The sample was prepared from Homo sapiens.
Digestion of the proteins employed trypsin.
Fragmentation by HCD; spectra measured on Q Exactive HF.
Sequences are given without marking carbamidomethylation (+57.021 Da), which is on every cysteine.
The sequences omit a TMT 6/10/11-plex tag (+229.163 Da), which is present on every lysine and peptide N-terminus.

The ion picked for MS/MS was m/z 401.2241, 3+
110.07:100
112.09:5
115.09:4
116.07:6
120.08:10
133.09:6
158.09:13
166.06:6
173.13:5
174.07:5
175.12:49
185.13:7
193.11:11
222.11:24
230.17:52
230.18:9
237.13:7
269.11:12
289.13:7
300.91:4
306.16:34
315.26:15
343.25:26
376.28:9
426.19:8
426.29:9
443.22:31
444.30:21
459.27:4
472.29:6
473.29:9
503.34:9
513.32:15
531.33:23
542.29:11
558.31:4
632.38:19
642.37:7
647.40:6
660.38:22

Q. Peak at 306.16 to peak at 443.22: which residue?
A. With a residue mass of 137.06, histidine (H) matches the gap of 137.06.

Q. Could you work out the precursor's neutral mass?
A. Take the m/z, subtract 1.00728, multiply what remains by 3, and you get 1200.650 Da.

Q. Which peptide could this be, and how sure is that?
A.
#1 LTSEVHMR 99%

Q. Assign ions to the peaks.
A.
110.07: Imm-H
230.17: tag ion
175.12: y1
306.16: y2
443.22: y3
343.25: b1
222.11: y3 2+
531.33: b3
660.38: b4
444.30: b2
632.38: a4
513.32: b3-H2O
315.26: a1
158.09: y1-NH3
269.11: internal HM
542.29: y4
503.34: a3
426.29: b2-H2O
426.19: y3-NH3
237.13: internal VH
289.13: y2-NH3
642.37: b4-H2O
112.09: Imm-R-NH3

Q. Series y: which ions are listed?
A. y1, y2, y3 and y4.

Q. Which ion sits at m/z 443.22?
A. The annotation at m/z 443.22 is y3, which stands for the last 3 residues (HMR), charge 1+.

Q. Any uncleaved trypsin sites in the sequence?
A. No missed sites.